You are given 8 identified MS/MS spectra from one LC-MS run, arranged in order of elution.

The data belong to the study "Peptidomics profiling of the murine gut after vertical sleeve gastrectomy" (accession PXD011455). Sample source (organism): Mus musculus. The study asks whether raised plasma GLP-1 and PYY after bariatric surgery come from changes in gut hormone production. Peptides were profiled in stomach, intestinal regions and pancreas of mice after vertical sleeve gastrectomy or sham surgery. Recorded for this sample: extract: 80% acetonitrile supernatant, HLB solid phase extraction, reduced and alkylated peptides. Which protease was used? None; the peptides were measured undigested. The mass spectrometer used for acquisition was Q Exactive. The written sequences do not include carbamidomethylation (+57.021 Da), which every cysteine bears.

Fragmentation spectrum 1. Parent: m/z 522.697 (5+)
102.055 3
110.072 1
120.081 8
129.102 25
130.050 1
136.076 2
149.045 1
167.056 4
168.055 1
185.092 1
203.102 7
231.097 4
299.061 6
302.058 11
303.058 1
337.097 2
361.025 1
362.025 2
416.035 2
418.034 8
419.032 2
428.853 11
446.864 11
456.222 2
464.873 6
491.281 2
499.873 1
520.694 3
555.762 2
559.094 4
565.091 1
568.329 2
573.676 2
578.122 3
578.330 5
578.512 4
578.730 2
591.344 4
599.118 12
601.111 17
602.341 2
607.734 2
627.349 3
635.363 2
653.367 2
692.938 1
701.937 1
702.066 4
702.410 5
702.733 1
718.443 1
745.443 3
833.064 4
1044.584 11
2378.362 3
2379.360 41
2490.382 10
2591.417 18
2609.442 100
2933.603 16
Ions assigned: 2609.442 = precursor | 2379.360 = y22 | 2490.382 = y23-H2O | 120.081 = imm. F | 203.102 = a2 | 231.097 = b2 | 702.066 = y20³⁺ | 745.443 = y14²⁺ | 102.055 = imm. E | 491.281 = y4 | 573.676 = y16³⁺ | 130.050 = y1-H2O | 692.938 = y13-H2O²⁺ | 718.443 = y6 | 701.937 = y13²⁺
Leading candidate: TEFKANAEKTSGSSIKIVKVSKKE
Probability correct: 0.90
Chemical formula: C114H197N31O38

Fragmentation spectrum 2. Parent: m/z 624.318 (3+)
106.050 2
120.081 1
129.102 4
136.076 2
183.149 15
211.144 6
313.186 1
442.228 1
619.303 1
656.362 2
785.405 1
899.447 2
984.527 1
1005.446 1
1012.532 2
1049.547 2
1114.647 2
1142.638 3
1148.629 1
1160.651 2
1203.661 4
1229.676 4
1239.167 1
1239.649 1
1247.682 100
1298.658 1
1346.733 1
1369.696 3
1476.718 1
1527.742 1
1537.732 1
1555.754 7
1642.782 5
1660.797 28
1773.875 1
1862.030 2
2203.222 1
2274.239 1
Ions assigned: 1660.797 = y15 | 183.149 = a2 | 211.144 = b2 | 1642.782 = y15-H2O | 106.050 = y1 | 656.362 = PSKETI internal | 1773.875 = y16 | 1005.446 = y9 | 442.228 = PSKE internal | 1476.718 = y13 | 619.303 = y6 | 313.186 = PSK internal
Leading candidate: PLPSKETIEQEKQAGES
Probability correct: 0.90
Chemical formula: C79H131N21O31

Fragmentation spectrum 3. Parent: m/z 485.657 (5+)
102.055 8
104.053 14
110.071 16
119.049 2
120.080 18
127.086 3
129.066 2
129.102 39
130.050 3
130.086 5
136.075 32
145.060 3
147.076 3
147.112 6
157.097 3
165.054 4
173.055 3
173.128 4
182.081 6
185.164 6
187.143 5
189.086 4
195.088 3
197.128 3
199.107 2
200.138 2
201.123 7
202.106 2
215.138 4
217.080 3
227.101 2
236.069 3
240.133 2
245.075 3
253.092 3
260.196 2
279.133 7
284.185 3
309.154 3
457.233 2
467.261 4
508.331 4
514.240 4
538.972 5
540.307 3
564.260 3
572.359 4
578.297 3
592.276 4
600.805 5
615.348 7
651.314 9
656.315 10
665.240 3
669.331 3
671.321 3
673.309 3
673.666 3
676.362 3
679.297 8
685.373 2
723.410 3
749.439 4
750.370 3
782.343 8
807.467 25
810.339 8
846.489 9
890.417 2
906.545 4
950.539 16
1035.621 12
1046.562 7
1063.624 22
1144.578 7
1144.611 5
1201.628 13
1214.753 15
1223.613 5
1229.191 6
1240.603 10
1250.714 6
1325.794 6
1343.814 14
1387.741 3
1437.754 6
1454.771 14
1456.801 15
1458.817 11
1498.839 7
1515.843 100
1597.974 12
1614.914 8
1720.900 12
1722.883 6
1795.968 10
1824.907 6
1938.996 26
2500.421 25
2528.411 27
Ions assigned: 1515.843 = y14 | 129.102 = y1-H2O | 136.075 = imm. Y | 1214.753 = y11 | 1343.814 = y12 | 104.053 = imm. M | 1458.817 = y13 | 102.055 = imm. E | 1614.914 = y15 | 782.343 = a7 | 810.339 = b7 | 1498.839 = y14-NH3 | 1325.794 = y12-H2O | 147.112 = y1 | 538.972 = y15³⁺ | 130.086 = y1-NH3 | 508.331 = y9²⁺ | 572.359 = y10²⁺ | 260.196 = y2
Leading candidate: MGQKDSYVGDEAQSKRGILTLK
Probability correct: 0.90
Chemical formula: C103H174N30O35S

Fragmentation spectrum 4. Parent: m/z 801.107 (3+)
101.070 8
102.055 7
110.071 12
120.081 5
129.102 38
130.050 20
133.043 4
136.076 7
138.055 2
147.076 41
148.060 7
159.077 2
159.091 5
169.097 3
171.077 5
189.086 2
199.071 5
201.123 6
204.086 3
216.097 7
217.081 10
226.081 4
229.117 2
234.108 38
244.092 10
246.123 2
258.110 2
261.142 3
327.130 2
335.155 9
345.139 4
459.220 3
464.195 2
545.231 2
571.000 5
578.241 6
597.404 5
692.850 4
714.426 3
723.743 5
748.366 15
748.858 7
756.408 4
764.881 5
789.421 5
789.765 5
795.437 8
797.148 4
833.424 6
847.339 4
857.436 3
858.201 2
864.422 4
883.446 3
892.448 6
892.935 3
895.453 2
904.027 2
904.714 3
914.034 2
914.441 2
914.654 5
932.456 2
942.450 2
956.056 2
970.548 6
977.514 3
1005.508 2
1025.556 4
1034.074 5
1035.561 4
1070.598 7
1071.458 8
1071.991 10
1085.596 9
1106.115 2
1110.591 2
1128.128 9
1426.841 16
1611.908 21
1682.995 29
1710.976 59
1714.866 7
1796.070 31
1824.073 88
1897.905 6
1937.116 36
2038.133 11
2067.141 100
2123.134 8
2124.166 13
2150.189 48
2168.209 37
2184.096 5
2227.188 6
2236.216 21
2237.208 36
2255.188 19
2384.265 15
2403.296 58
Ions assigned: 2067.141 = b18 | 1824.073 = b16 | 1710.976 = b15 | 2150.189 = b19-H2O | 147.076 = y1 | 234.108 = y2 | 2168.209 = b19 | 2237.208 = b20-H2O | 1796.070 = a16 | 1682.995 = a15 | 1611.908 = b14 | 130.050 = y1-NH3 | 1426.841 = b12 | 217.081 = y2-NH3 | 244.092 = NE internal | 335.155 = y3 | 1128.128 = b20²⁺ | 101.070 = imm. Q | 795.437 = precursor-NH3³⁺ | 102.055 = imm. E | 216.097 = y2-H2O | 578.241 = y5 | 2227.188 = y20-H2O | 201.123 = TV internal | 1034.074 = b18²⁺ | 597.404 = b5 | 171.077 = TS-H2O internal | 226.081 = NE-H2O internal | 345.139 = NET internal | 1025.556 = b18-NH3²⁺ | 904.027 = b16-NH3²⁺ | 327.130 = NET-H2O internal | 189.086 = TS internal | 229.117 = VE internal | 464.195 = y4
Leading candidate: RTLLIKTVETRDGQVINETSQ
Probability correct: 0.90
Chemical formula: C101H177N31O36

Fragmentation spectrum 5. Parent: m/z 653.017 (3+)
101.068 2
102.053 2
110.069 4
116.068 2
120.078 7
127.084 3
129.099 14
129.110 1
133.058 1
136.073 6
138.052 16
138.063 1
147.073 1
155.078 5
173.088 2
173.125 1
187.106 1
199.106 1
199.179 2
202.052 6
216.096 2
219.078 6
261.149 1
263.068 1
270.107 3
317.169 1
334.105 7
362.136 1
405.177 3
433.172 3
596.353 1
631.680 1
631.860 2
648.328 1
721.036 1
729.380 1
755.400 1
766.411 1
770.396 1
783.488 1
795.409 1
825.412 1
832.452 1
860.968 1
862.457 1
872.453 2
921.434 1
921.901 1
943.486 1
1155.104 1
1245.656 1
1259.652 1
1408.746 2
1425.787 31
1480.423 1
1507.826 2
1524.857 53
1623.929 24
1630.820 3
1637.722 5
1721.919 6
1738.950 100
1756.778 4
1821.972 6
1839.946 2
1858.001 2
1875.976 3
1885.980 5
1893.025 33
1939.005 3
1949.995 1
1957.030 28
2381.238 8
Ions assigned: 1738.950 = y15 | 1524.857 = y13 | 1425.787 = y12 | 1957.030 = precursor | 1623.929 = y14 | 334.105 = b3 | 136.073 = imm. Y | 219.078 = b2 | 1721.919 = y15-NH3 | 1885.980 = y16 | 433.172 = b4 | 405.177 = a4 | 270.107 = b3-CH4SO | 631.860 = y11²⁺ | 1507.826 = y13-NH3 | 362.136 = M[+15.9949]DV internal | 263.068 = M[+15.9949]D internal | 631.680 = precursor-CH4SO³⁺ | 860.968 = y15-H2O²⁺ | 596.353 = y10²⁺
Leading candidate: AM[+15.9949]DVVYALKRQGRTLYG
Probability correct: 0.90
Chemical formula: C86H141N25O25S

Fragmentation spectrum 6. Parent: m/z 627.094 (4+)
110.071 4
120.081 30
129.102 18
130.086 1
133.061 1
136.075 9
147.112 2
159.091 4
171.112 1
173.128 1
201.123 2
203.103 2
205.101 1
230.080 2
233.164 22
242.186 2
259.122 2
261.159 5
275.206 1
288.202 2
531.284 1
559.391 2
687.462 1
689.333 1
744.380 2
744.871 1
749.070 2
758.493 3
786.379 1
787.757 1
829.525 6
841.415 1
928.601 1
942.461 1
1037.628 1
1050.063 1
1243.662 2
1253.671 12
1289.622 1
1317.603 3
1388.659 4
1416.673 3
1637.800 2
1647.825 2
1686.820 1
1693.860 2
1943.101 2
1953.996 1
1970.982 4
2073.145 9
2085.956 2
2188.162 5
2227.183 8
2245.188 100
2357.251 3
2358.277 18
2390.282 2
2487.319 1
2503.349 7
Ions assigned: 2245.188 = y21 | 120.081 = imm. F | 233.164 = a2 | 2358.277 = y22 | 129.102 = y1-H2O | 2073.145 = y19 | 2227.183 = y21-H2O | 829.525 = y8 | 261.159 = b2 | 2188.162 = y20 | 758.493 = y7 | 749.070 = y21³⁺ | 147.112 = y1 | 201.123 = TV internal | 559.391 = y5 | 744.380 = b21³⁺ | 130.086 = y1-NH3 | 275.206 = y2 | 171.112 = LG internal | 928.601 = y9 | 173.128 = TV-CO internal
Leading candidate: FLGDEETVRKAMEAVAAQGKVKK
Probability correct: 0.99
Chemical formula: C109H185N31O34S

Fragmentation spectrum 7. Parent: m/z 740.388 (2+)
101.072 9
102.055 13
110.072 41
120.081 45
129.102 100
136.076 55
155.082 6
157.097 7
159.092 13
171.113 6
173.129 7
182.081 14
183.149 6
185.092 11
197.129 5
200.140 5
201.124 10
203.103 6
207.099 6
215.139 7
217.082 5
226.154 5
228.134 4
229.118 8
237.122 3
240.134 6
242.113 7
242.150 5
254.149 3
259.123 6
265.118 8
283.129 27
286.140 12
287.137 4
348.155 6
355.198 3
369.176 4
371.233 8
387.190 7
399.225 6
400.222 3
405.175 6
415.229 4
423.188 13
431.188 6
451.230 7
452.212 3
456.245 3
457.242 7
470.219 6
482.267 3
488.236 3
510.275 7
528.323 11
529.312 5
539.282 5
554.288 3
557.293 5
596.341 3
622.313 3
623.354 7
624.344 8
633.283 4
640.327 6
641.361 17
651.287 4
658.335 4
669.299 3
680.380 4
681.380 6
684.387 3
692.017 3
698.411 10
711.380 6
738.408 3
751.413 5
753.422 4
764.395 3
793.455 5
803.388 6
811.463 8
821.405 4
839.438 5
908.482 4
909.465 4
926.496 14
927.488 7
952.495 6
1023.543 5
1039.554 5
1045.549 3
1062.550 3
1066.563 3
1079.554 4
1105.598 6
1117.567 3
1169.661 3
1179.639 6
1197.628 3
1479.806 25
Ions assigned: 136.076 = imm. Y | 283.129 = y2 | 641.361 = b6 | 926.496 = b9 | 182.081 = y1 | 423.188 = y4-H2O | 286.140 = GID internal | 811.463 = b8 | 265.118 = y2-H2O | 624.344 = b6-NH3 | 623.354 = b6-H2O | 387.190 = DLGT internal | 510.275 = b5-H2O | 457.242 = b4 | 399.225 = IGID internal | 952.495 = y9 | 1179.639 = b12-H2O | 793.455 = b8-H2O | 242.150 = b2 | 1023.543 = y10 | 821.405 = y8-H2O | 909.465 = b9-NH3 | 415.229 = KNTA internal | 1079.554 = b11-NH3 | 651.287 = y6-H2O | 680.380 = b7-H2O | 287.137 = NTA internal | 908.482 = b9-H2O | 554.288 = y5 | 669.299 = y6 | 400.222 = NTAI internal | 764.395 = y7-H2O | 1197.628 = b12
Leading candidate: [+42.0106]-AKNTAIGIDLGTTY
Probability correct: 0.99
Chemical formula: C65H106N16O23

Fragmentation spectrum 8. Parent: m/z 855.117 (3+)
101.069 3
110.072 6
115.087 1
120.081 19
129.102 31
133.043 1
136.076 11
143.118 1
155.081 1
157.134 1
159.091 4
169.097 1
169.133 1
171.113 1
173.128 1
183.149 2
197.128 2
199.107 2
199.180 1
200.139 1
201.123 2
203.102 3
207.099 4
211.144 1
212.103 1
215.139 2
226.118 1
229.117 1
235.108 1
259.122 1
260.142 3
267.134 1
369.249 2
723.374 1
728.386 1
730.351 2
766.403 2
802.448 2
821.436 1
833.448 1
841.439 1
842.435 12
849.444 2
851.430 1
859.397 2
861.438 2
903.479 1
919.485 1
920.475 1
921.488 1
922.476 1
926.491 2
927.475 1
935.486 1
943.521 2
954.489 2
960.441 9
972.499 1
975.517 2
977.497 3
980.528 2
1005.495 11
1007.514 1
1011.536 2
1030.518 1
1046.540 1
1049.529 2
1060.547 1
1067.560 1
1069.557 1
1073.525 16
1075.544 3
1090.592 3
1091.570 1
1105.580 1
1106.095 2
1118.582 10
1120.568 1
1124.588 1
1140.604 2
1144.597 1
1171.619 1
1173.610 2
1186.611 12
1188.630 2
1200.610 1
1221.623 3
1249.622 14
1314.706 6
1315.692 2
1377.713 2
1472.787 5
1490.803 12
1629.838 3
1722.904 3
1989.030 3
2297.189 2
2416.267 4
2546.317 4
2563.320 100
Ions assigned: 2563.320 = precursor | 120.081 = imm. F | 1073.525 = y9 | 1249.622 = b11 | 842.435 = b8 | 1490.803 = b13 | 1186.611 = y10 | 1005.495 = b9 | 136.076 = imm. Y | 1118.582 = b10 | 960.441 = y8 | 1314.706 = y11 | 1472.787 = b13-H2O | 1090.592 = a10 | 1221.623 = a11 | 859.397 = y7 | 2297.189 = b20 | 802.448 = b14²⁺ | 849.444 = precursor-NH3³⁺ | 1377.713 = b12 | 730.351 = y6 | 157.134 = a2 | 723.374 = y12²⁺ | 267.134 = y2 | 1105.580 = b19²⁺
Leading candidate: LAGRDLTDYLMKILTERGYSFT
Probability correct: 0.90
Chemical formula: C115H183N29O35S